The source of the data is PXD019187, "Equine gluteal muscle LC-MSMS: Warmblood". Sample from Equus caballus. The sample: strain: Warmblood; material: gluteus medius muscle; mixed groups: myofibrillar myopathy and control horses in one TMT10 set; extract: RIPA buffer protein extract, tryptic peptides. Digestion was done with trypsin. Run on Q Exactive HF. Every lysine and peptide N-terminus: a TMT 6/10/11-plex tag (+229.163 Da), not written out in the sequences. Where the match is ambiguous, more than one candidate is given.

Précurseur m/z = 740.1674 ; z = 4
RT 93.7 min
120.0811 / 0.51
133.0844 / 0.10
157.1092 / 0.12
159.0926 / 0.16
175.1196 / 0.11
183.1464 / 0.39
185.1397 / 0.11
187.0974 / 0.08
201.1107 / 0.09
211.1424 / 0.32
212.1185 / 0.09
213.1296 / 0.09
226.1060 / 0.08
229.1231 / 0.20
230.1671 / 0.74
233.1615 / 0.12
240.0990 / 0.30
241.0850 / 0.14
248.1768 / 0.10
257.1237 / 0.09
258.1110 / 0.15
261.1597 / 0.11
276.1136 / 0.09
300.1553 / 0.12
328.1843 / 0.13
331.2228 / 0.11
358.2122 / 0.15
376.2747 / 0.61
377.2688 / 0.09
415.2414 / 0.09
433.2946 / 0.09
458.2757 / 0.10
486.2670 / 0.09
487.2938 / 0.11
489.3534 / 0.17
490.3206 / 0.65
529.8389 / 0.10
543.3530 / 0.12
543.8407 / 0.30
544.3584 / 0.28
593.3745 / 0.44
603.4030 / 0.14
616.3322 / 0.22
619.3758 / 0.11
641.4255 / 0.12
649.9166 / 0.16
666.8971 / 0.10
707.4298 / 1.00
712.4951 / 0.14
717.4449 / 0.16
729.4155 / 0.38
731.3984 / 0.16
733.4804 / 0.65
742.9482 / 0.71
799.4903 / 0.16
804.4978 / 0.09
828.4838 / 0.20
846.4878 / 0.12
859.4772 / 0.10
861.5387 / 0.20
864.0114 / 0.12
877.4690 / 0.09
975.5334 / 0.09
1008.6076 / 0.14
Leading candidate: KTPMGIVLDALEQQEENINK
Estimated probability: 0.99
Theoretical neutral mass: 2956.6512 Da
Precursor error: -3.6 ppm
Matched intensity: 50%
Cleavages seen: 14 of 19
Source protein: PRA1 family protein (ARL6IP5, K9KB55)
Location: 159-178
Residues whose order the peaks leave open: K1-G5
Ions assigned:
376.2747	y1
490.3206	y2
603.4030	y3
717.4449	y4
846.4878	y5
975.5334	y6
616.3322	y8++
487.2938	b5++
543.8407	b6++
593.3745	b7++
649.9166	b8++
707.4298	b9++
742.9482	b10++
799.4903	b11++
864.0114	b12++
828.4838	y5-H2O
240.0990	internal-EQ-H2O
257.1237	internal-QQ
258.1110	internal-EQ
300.1553	internal-LDA
328.1843	internal-VLD
230.1671	whole tag